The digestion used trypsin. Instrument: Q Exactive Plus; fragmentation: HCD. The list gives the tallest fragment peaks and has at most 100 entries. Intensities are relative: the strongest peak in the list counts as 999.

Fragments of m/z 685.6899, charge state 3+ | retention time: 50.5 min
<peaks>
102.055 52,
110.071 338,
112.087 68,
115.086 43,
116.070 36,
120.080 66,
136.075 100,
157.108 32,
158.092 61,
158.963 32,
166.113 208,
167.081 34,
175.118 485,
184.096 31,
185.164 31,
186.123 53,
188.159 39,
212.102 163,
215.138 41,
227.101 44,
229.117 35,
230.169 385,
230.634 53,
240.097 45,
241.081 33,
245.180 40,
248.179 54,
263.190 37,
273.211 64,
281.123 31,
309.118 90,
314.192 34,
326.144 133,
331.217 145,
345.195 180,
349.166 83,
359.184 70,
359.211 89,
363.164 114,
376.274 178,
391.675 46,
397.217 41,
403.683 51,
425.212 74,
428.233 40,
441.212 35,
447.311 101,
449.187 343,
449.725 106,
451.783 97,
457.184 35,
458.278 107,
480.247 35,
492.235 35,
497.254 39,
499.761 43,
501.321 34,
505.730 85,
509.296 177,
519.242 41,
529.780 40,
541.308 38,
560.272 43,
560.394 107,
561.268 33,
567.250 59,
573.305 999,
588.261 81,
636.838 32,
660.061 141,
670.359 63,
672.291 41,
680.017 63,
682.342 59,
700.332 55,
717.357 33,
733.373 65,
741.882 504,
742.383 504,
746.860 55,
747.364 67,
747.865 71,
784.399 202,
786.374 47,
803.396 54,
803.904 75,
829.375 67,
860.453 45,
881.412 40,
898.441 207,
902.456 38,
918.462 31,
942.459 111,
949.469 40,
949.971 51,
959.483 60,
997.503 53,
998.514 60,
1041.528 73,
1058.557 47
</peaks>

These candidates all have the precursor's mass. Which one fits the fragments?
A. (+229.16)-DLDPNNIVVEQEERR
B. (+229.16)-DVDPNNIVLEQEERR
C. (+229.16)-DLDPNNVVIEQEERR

The answer is C. How many b and y ions does each candidate match? 13 for A, 12 for B and 18 for C.

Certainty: 99%
Interpreted peaks: 102.055 -> immonium E; 112.087 -> immonium R-NH3; 157.108 -> y1-H2O; 158.092 -> y1-NH3; 166.113 -> y2++; 175.118 -> y1; 212.102 -> int(PN); 229.117 -> int(LD); 230.169 -> intact tag; 230.634 -> y3++; 314.192 -> y2-NH3; 326.144 -> int(PNN); 331.217 -> y2; 345.195 -> b1; 359.184 -> y5++; 425.212 -> int(PNNV); 458.278 -> b2; 480.247 -> y7++; 529.780 -> y8++; 573.305 -> b3; 670.359 -> b4; 680.017 -> prec-NH3+++; 700.332 -> y5-NH3; 717.357 -> y5; 733.373 -> y12-NH3++; 741.882 -> y12++; 742.383 -> y12++ 13C; 784.399 -> b5; 829.375 -> y6-NH3; 881.412 -> b6-NH3; 898.441 -> b6; 942.459 -> y7-NH3; 959.483 -> y7; 997.503 -> b7; 998.514 -> b7 13C; 1041.528 -> y8-NH3; 1058.557 -> y8